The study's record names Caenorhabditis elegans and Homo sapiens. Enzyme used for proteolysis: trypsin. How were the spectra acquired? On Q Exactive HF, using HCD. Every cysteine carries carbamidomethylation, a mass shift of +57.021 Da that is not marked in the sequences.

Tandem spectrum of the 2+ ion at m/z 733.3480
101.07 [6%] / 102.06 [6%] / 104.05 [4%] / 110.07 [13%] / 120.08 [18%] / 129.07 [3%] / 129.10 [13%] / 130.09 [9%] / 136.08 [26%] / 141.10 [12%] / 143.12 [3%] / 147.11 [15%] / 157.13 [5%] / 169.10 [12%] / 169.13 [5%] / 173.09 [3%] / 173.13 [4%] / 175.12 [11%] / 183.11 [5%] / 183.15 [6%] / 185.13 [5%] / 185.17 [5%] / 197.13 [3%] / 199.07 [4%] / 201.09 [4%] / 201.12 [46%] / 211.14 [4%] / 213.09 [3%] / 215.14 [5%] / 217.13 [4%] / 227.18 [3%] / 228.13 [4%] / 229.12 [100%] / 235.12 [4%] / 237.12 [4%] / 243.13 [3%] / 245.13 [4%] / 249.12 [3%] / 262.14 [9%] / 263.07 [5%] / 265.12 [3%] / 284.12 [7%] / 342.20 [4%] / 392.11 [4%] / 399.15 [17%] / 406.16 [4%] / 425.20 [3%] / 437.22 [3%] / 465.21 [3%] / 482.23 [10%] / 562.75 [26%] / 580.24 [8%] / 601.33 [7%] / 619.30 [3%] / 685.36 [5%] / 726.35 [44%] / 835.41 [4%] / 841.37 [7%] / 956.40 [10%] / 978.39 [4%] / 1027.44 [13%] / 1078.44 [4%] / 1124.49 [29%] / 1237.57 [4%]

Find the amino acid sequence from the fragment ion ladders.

The neutral mass calculated from the precursor m/z 733.3480 and charge 2+ is 1464.681 Da.

y ions in order from the C-terminus, measured from water plus a proton (19.018):
y1 147.11: +128.09 = K
y2 262.14: +115.03 = D
y3 425.20: +163.06 = Y
y4 482.23: +57.03 = G
y6 726.35: +244.12 = a gap (could be F + P, or L/I + M, in either order)
y7 841.37: +115.02 = D
y8 956.40: +115.03 = D
y9 1027.44: +71.04 = A
y10 1124.49: +97.05 = P
y11 1237.57: +113.08 = L/I
End of the y ladder to MH+: 228.12 = a gap (could be D + L/I, or E + V, in either order)

For the b series, read from the N-terminus and start from a proton (1.007):
b2 229.12: +228.11 = a gap (could be D + L/I, or E + V, or M + P, in either order)
b3 342.20: +113.08 = L/I

Together the steps give {228.11}LPADD{244.12}GYDK, with each open stretch written as its mass. Any L could be I.

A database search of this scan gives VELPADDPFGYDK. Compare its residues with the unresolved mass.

228.11 = VE (calculated 228.111)
244.12 = PF (calculated 244.121)
Whole peptide: calculated 1464.677 Da, measured 1464.681.

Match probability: 99%
Peak labels: b2 229.12; a2 201.12; y6 726.35; y10 1124.49; imm(Y) 136.08; y10++ 562.75; imm(F) 120.08; PADD internal 399.15; y1 147.11; y1-H2O 129.10; y9 1027.44; PA-CO internal 141.10; PA internal 169.10; y8 956.40; y4 482.23; y1-NH3 130.09; y2 262.14; PFGYD internal 580.24; PAD internal 284.12; y7 841.37; imm(E) 102.06; LP-CO internal 183.15; EL-CO internal 215.14; b3 342.20; LP internal 211.14; y11 1237.57; PF-CO internal 217.13; PF internal 245.13; DP internal 213.09; y3 425.20; EL internal 243.13; PFGY internal 465.21